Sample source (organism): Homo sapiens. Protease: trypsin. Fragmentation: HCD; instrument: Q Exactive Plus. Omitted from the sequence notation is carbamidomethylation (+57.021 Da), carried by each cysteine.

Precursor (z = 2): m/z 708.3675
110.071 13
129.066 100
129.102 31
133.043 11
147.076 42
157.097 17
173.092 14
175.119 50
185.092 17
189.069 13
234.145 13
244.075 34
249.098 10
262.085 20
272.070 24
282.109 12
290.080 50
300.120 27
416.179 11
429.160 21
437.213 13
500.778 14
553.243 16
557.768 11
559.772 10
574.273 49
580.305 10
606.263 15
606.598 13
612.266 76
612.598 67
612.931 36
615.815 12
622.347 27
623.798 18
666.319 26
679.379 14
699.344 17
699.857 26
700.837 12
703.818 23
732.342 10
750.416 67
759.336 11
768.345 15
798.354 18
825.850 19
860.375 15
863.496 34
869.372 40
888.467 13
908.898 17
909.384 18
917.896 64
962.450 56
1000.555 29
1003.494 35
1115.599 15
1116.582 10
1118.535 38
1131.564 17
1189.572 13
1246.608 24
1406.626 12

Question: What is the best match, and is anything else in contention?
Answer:
* GDKDHIAVELYR, very strong

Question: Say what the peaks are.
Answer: H immonium at 110.071 | y1 at 175.119 | b4 at 416.179 | internal DHIA at 437.213 | y8(2+) at 500.778 | b5 at 553.243 | y4 at 580.305 | y10(2+) at 622.347 | b6 at 666.319 | y5 at 679.379 | precursor-17(2+) at 699.857 | y6 at 750.416 | y7 at 863.496 | y8 at 1000.555 | y9 at 1115.599

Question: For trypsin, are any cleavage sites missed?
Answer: Count: 1. Location: after K3.

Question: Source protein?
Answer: Slit homolog 2 protein (SLIT2, O94813), residues 1201 to 1212.

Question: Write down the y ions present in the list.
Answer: y1, y4, y5, y6, y7, y8, y9 and y10.

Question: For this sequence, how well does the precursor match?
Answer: Expected m/z 708.3675; deviation 0.0 ppm.